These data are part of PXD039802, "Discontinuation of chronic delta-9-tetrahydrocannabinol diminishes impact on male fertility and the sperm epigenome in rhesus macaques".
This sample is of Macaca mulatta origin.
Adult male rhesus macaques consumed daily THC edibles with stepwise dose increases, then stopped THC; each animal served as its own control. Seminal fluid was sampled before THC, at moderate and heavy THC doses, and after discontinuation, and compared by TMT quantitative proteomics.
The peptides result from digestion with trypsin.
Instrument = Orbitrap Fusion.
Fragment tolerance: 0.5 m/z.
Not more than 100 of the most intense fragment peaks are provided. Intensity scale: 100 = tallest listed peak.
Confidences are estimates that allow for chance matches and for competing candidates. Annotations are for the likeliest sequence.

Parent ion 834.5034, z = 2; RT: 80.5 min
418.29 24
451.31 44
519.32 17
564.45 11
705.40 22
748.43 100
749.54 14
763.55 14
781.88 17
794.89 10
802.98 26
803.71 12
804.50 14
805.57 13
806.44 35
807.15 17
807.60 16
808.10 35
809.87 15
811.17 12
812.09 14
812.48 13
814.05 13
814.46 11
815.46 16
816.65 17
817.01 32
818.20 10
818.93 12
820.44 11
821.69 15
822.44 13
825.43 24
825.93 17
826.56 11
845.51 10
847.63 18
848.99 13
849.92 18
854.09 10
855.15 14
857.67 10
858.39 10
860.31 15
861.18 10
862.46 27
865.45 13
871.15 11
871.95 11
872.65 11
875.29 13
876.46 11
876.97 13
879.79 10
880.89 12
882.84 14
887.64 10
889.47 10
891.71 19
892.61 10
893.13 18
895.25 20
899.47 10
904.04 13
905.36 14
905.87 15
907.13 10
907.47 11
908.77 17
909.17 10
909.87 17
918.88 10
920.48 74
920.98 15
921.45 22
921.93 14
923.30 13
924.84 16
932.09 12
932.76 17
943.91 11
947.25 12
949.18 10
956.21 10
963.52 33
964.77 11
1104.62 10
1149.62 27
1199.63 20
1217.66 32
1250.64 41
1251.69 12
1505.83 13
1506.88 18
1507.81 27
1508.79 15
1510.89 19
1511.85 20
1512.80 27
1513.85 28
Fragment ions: 451.31 y1, 564.45 y2, 748.43 y4, 862.46 y5, 963.52 y6, 1149.62 y7, 1250.64 y8, 418.29 b1, 519.32 b2, 705.40 b3, 806.44 b4, 920.48 b5, 1104.62 b7, 1217.66 b8, 845.51 y5-NH3, 1199.63 b8-H2O, 825.43 p-H2O++, 749.54 y4 isotope, 1251.69 y8 isotope
Peptide: (tmtpro)-LTWTNPSIK(tmtpro) (confident)
Molecular formula: C65[13C]14H128N14[15N]4O20
Monoisotopic mass: 1666.9903 Da
Intensity explained: 33%
Backbone bonds with an ion: 7 of 8
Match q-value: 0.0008
Order not fixed by the main ion series: P6-S7